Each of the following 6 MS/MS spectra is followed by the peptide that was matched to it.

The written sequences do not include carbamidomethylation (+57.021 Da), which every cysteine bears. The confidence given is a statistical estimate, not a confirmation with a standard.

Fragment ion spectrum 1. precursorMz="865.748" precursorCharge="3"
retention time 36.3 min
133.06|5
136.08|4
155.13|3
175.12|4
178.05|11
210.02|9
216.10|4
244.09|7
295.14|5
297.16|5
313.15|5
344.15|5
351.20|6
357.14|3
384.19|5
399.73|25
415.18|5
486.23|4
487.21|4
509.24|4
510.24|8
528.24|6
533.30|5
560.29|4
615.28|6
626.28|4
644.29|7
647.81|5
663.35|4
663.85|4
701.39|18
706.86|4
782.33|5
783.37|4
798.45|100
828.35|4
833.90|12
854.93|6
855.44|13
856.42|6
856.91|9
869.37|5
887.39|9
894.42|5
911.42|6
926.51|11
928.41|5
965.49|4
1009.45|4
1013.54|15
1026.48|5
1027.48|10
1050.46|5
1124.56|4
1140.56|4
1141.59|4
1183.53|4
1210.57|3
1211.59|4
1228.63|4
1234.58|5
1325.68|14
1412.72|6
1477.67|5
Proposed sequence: DQPDGSSLSPAQSPSQSQPPAASSLR
How sure: fairly high
PTMs: none; Calculated monoisotopic mass: 2594.2209 Da; Neutral mass: 2594.222 Da
What each peak is:
133.06|5 <unassigned>
136.08|4 <unassigned>
155.13|3 <unassigned>
175.12|4 <y(1)>
178.05|11 <unassigned>
210.02|9 <unassigned>
216.10|4 <a(2)>
244.09|7 <b(2)>
295.14|5 <unassigned>
297.16|5 <internal-PAQ>
313.15|5 <a(3)>
344.15|5 <unassigned>
351.20|6 <y(7)^2+>
357.14|3 <internal-PDGS>
384.19|5 <internal-SPAQ>
399.73|25 <y(8)^2+>
415.18|5 <unassigned>
486.23|4 <unassigned>
487.21|4 <unassigned>
509.24|4 <unassigned>
510.24|8 <unassigned>
528.24|6 <internal-PSQSQ>
533.30|5 <y(5)>
560.29|4 <unassigned>
615.28|6 <unassigned>
626.28|4 <unassigned>
644.29|7 <unassigned>
647.81|5 <unassigned>
663.35|4 <y(13)^2+>
663.85|4 <y(13)^2+ iso1>
701.39|18 <y(7)>
706.86|4 <y(14)^2+>
782.33|5 <b(8)-H2O>
783.37|4 <unassigned>
798.45|100 <y(8)>
828.35|4 <unassigned>
833.90|12 <unassigned>
854.93|6 <y(17)^2+>
855.44|13 <unassigned>
856.42|6 <unassigned>
856.91|9 <unassigned>
869.37|5 <b(9)-H2O>
887.39|9 <unassigned>
894.42|5 <unassigned>
911.42|6 <unassigned>
926.51|11 <y(9)>
928.41|5 <unassigned>
965.49|4 <unassigned>
1009.45|4 <unassigned>
1013.54|15 <y(10)>
1026.48|5 <unassigned>
1027.48|10 <unassigned>
1050.46|5 <unassigned>
1124.56|4 <y(11)-NH3>
1140.56|4 <unassigned>
1141.59|4 <y(11)>
1183.53|4 <b(12)>
1210.57|3 <unassigned>
1211.59|4 <y(12)-NH3>
1228.63|4 <y(12)>
1234.58|5 <unassigned>
1325.68|14 <y(13)>
1412.72|6 <y(14)>
1477.67|5 <unassigned>

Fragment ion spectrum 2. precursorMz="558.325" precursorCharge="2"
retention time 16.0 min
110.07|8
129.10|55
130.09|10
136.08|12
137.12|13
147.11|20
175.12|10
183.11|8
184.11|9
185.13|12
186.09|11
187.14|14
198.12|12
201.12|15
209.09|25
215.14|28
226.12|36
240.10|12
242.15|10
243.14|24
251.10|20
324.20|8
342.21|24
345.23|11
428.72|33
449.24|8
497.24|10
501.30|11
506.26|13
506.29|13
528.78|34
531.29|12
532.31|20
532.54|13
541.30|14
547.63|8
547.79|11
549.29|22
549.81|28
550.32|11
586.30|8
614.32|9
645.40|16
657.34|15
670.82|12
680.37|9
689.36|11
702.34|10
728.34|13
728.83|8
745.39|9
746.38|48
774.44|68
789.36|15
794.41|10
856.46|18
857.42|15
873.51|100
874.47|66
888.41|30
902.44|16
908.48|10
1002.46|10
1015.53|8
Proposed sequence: NKVEISNAIK
How sure: high
PTMs: none; Calculated monoisotopic mass: 1114.6346 Da; Neutral mass: 1114.635 Da
What each peak is:
110.07|8 <unassigned>
129.10|55 <y(1)-H2O>
130.09|10 <y(1)-NH3>
136.08|12 <unassigned>
137.12|13 <unassigned>
147.11|20 <y(1)>
175.12|10 <unassigned>
183.11|8 <unassigned>
184.11|9 <unassigned>
185.13|12 <unassigned>
186.09|11 <unassigned>
187.14|14 <unassigned>
198.12|12 <unassigned>
201.12|15 <unassigned>
209.09|25 <unassigned>
215.14|28 <unassigned>
226.12|36 <b(2)-NH3>
240.10|12 <unassigned>
242.15|10 <unassigned>
243.14|24 <b(2)>
251.10|20 <unassigned>
324.20|8 <b(3)-H2O>
342.21|24 <b(3)>
345.23|11 <unassigned>
428.72|33 <unassigned>
449.24|8 <unassigned>
497.24|10 <unassigned>
501.30|11 <y(9)^2+>
506.26|13 <unassigned>
506.29|13 <unassigned>
528.78|34 <unassigned>
531.29|12 <unassigned>
532.31|20 <y(5)>
532.54|13 <unassigned>
541.30|14 <unassigned>
547.63|8 <unassigned>
547.79|11 <unassigned>
549.29|22 <unassigned>
549.81|28 <p-NH3^2+>
550.32|11 <unassigned>
586.30|8 <unassigned>
614.32|9 <unassigned>
645.40|16 <y(6)>
657.34|15 <unassigned>
670.82|12 <unassigned>
680.37|9 <unassigned>
689.36|11 <unassigned>
702.34|10 <unassigned>
728.34|13 <unassigned>
728.83|8 <unassigned>
745.39|9 <unassigned>
746.38|48 <unassigned>
774.44|68 <y(7)>
789.36|15 <unassigned>
794.41|10 <unassigned>
856.46|18 <b(8)>
857.42|15 <unassigned>
873.51|100 <y(8)>
874.47|66 <unassigned>
888.41|30 <unassigned>
902.44|16 <unassigned>
908.48|10 <unassigned>
1002.46|10 <unassigned>
1015.53|8 <unassigned>

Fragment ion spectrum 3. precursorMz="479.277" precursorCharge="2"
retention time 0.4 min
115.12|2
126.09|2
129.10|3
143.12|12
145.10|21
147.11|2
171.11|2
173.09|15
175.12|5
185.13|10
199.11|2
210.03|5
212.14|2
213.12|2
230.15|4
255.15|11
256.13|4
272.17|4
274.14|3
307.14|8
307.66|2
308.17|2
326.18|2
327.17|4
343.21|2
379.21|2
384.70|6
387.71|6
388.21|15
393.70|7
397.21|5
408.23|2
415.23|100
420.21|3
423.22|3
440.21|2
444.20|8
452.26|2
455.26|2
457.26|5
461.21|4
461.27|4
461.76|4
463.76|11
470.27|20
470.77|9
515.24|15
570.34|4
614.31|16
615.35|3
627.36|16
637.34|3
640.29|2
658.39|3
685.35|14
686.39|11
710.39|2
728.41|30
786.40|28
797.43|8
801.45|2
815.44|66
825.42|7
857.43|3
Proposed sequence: NISAKTAPR
How sure: fairly high
PTMs: none; Calculated monoisotopic mass: 956.5403 Da; Neutral mass: 956.539 Da
What each peak is:
115.12|2 <unassigned>
126.09|2 <unassigned>
129.10|3 <unassigned>
143.12|12 <unassigned>
145.10|21 <unassigned>
147.11|2 <unassigned>
171.11|2 <unassigned>
173.09|15 <unassigned>
175.12|5 <y(1)>
185.13|10 <unassigned>
199.11|2 <unassigned>
210.03|5 <unassigned>
212.14|2 <unassigned>
213.12|2 <unassigned>
230.15|4 <unassigned>
255.15|11 <y(2)-NH3>
256.13|4 <unassigned>
272.17|4 <y(2)>
274.14|3 <unassigned>
307.14|8 <unassigned>
307.66|2 <unassigned>
308.17|2 <b(6)^2+>
326.18|2 <y(3)-NH3>
327.17|4 <unassigned>
343.21|2 <y(3)>
379.21|2 <unassigned>
384.70|6 <unassigned>
387.71|6 <unassigned>
388.21|15 <unassigned>
393.70|7 <unassigned>
397.21|5 <unassigned>
408.23|2 <unassigned>
415.23|100 <unassigned>
420.21|3 <unassigned>
423.22|3 <unassigned>
440.21|2 <unassigned>
444.20|8 <unassigned>
452.26|2 <unassigned>
455.26|2 <unassigned>
457.26|5 <unassigned>
461.21|4 <unassigned>
461.27|4 <unassigned>
461.76|4 <unassigned>
463.76|11 <unassigned>
470.27|20 <p-H2O^2+>
470.77|9 <p-NH3^2+>
515.24|15 <unassigned>
570.34|4 <unassigned>
614.31|16 <unassigned>
615.35|3 <b(6)>
627.36|16 <unassigned>
637.34|3 <unassigned>
640.29|2 <unassigned>
658.39|3 <a(7)>
685.35|14 <unassigned>
686.39|11 <b(7)>
710.39|2 <unassigned>
728.41|30 <unassigned>
786.40|28 <unassigned>
797.43|8 <unassigned>
801.45|2 <unassigned>
815.44|66 <unassigned>
825.42|7 <unassigned>
857.43|3 <unassigned>

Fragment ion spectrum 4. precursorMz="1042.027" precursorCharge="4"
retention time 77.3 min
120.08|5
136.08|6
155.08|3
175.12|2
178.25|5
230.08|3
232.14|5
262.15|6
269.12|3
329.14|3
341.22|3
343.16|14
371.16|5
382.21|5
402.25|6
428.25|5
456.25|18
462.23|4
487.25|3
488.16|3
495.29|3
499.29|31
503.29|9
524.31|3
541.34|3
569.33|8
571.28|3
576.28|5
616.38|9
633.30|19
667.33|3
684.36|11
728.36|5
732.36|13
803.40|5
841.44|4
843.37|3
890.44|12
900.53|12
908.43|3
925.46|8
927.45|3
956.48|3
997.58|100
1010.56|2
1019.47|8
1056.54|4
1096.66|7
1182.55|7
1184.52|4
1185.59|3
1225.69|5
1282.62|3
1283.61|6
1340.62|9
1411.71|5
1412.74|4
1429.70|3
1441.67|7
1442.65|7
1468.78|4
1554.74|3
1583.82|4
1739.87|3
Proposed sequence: IDNLIDPGSPFLELSQFAGYQLYDNEEVPGGGIITGIGR
How sure: fairly high
PTMs: none; Calculated monoisotopic mass: 4164.0692 Da; Neutral mass: 4164.079 Da
What each peak is:
120.08|5 <immonium F>
136.08|6 <immonium Y>
155.08|3 <internal-PG>
175.12|2 <y(1)>
178.25|5 <unassigned>
230.08|3 <internal-DN>
232.14|5 <y(2)>
262.15|6 <unassigned>
269.12|3 <internal-PGGG>
329.14|3 <unassigned>
341.22|3 <internal-NLI>
343.16|14 <b(3)>
371.16|5 <unassigned>
382.21|5 <internal-PGGGI>
402.25|6 <y(4)>
428.25|5 <a(4)>
456.25|18 <b(4)>
462.23|4 <internal-GYQL>
487.25|3 <internal-PFLE>
488.16|3 <internal-DNEE>
495.29|3 <internal-PGGGII>
499.29|31 <y(11)^2+>
503.29|9 <y(5)>
524.31|3 <unassigned>
541.34|3 <a(5)>
569.33|8 <b(5)>
571.28|3 <unassigned>
576.28|5 <unassigned>
616.38|9 <y(6)>
633.30|19 <unassigned>
667.33|3 <b(6)-NH3>
684.36|11 <b(6)>
728.36|5 <unassigned>
732.36|13 <unassigned>
803.40|5 <unassigned>
841.44|4 <unassigned>
843.37|3 <unassigned>
890.44|12 <unassigned>
900.53|12 <y(10)>
908.43|3 <b(9)-NH3>
925.46|8 <b(9)>
927.45|3 <unassigned>
956.48|3 <unassigned>
997.58|100 <y(11)>
1010.56|2 <unassigned>
1019.47|8 <unassigned>
1056.54|4 <unassigned>
1096.66|7 <y(12)>
1182.55|7 <unassigned>
1184.52|4 <unassigned>
1185.59|3 <unassigned>
1225.69|5 <y(13)>
1282.62|3 <unassigned>
1283.61|6 <unassigned>
1340.62|9 <unassigned>
1411.71|5 <b(13)>
1412.74|4 <unassigned>
1429.70|3 <unassigned>
1441.67|7 <unassigned>
1442.65|7 <unassigned>
1468.78|4 <y(15)>
1554.74|3 <unassigned>
1583.82|4 <y(16)>
1739.87|3 <b(16)>

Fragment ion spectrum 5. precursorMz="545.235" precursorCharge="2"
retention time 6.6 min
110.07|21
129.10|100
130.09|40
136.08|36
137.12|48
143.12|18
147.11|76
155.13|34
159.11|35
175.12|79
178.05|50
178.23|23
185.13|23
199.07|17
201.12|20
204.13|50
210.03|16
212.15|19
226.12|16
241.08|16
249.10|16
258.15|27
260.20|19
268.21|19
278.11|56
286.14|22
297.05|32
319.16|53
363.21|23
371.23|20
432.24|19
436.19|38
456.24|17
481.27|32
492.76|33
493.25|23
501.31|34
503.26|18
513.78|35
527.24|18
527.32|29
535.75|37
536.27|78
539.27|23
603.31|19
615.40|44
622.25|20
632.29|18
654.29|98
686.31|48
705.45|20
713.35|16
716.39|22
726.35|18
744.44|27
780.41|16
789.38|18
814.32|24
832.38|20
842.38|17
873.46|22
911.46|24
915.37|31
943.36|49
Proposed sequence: (pyro)-QRAEADCEK
How sure: high
PTMs: cyclisation to pyroglutamate on the N-terminus; Calculated monoisotopic mass: 1088.4557 Da; Neutral mass: 1088.455 Da
What each peak is:
110.07|21 <unassigned>
129.10|100 <y(1)-H2O>
130.09|40 <y(1)-NH3>
136.08|36 <unassigned>
137.12|48 <unassigned>
143.12|18 <unassigned>
147.11|76 <y(1)>
155.13|34 <unassigned>
159.11|35 <unassigned>
175.12|79 <unassigned>
178.05|50 <unassigned>
178.23|23 <unassigned>
185.13|23 <unassigned>
199.07|17 <unassigned>
201.12|20 <unassigned>
204.13|50 <unassigned>
210.03|16 <unassigned>
212.15|19 <unassigned>
226.12|16 <unassigned>
241.08|16 <unassigned>
249.10|16 <unassigned>
258.15|27 <y(2)-H2O>
260.20|19 <unassigned>
268.21|19 <unassigned>
278.11|56 <unassigned>
286.14|22 <unassigned>
297.05|32 <unassigned>
319.16|53 <unassigned>
363.21|23 <unassigned>
371.23|20 <unassigned>
432.24|19 <unassigned>
436.19|38 <y(3)>
456.24|17 <unassigned>
481.27|32 <unassigned>
492.76|33 <unassigned>
493.25|23 <unassigned>
501.31|34 <unassigned>
503.26|18 <unassigned>
513.78|35 <unassigned>
527.24|18 <unassigned>
527.32|29 <unassigned>
535.75|37 <unassigned>
536.27|78 <unassigned>
539.27|23 <unassigned>
603.31|19 <unassigned>
615.40|44 <unassigned>
622.25|20 <y(5)>
632.29|18 <unassigned>
654.29|98 <b(6)>
686.31|48 <unassigned>
705.45|20 <unassigned>
713.35|16 <unassigned>
716.39|22 <unassigned>
726.35|18 <unassigned>
744.44|27 <unassigned>
780.41|16 <unassigned>
789.38|18 <unassigned>
814.32|24 <b(7)>
832.38|20 <unassigned>
842.38|17 <unassigned>
873.46|22 <unassigned>
911.46|24 <unassigned>
915.37|31 <a(8)>
943.36|49 <b(8)>

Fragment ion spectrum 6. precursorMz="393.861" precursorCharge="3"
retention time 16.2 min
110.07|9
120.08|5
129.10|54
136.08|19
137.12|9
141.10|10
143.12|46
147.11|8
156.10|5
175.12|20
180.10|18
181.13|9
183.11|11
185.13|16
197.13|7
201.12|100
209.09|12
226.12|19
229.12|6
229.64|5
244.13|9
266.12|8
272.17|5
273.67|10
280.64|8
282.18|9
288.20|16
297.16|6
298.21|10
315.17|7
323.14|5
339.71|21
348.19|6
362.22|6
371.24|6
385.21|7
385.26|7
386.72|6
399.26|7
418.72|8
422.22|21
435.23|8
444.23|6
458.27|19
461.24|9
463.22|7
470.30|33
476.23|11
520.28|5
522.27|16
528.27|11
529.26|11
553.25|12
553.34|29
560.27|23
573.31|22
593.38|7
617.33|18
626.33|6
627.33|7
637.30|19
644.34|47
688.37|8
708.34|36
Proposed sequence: DLDKADSM(ox)IR
How sure: high
PTMs: oxidation on M8; Calculated monoisotopic mass: 1178.5601 Da; Neutral mass: 1178.561 Da
What each peak is:
110.07|9 <unassigned>
120.08|5 <unassigned>
129.10|54 <unassigned>
136.08|19 <unassigned>
137.12|9 <unassigned>
141.10|10 <unassigned>
143.12|46 <unassigned>
147.11|8 <unassigned>
156.10|5 <unassigned>
175.12|20 <y(1)>
180.10|18 <unassigned>
181.13|9 <unassigned>
183.11|11 <unassigned>
185.13|16 <unassigned>
197.13|7 <unassigned>
201.12|100 <a(2)>
209.09|12 <unassigned>
226.12|19 <unassigned>
229.12|6 <b(2)>
229.64|5 <unassigned>
244.13|9 <unassigned>
266.12|8 <unassigned>
272.17|5 <unassigned>
273.67|10 <unassigned>
280.64|8 <unassigned>
282.18|9 <unassigned>
288.20|16 <y(2)>
297.16|6 <unassigned>
298.21|10 <unassigned>
315.17|7 <internal-DKA>
323.14|5 <unassigned>
339.71|21 <unassigned>
348.19|6 <unassigned>
362.22|6 <unassigned>
371.24|6 <y(3)-CH4SO>
385.21|7 <unassigned>
385.26|7 <unassigned>
386.72|6 <y(7)-CH4SO^2+>
399.26|7 <unassigned>
418.72|8 <y(7)^2+>
422.22|21 <unassigned>
435.23|8 <y(3)>
444.23|6 <y(8)-CH4SO^2+>
458.27|19 <y(4)-CH4SO>
461.24|9 <unassigned>
463.22|7 <unassigned>
470.30|33 <unassigned>
476.23|11 <y(8)^2+>
520.28|5 <unassigned>
522.27|16 <y(4)>
528.27|11 <unassigned>
529.26|11 <unassigned>
553.25|12 <unassigned>
553.34|29 <unassigned>
560.27|23 <unassigned>
573.31|22 <unassigned>
593.38|7 <unassigned>
617.33|18 <unassigned>
626.33|6 <unassigned>
627.33|7 <unassigned>
637.30|19 <y(5)>
644.34|47 <y(6)-CH4SO>
688.37|8 <unassigned>
708.34|36 <y(6)>

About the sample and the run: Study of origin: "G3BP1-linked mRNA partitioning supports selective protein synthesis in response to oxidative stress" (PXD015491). The sample originates from Homo sapiens. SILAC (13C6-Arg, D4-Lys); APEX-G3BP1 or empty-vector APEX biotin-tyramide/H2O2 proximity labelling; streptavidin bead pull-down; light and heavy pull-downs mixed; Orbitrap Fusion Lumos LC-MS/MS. Experimental condition: strain: PC-3; material: cells; extract: streptavidin pull-down of APEX-biotinylated proteins; silac mix: light empty-vector APEX control and heavy APEX-G3BP1. The proteins underwent trypsin digestion. MS/MS on Orbitrap Fusion Lumos, fragmentation by HCD.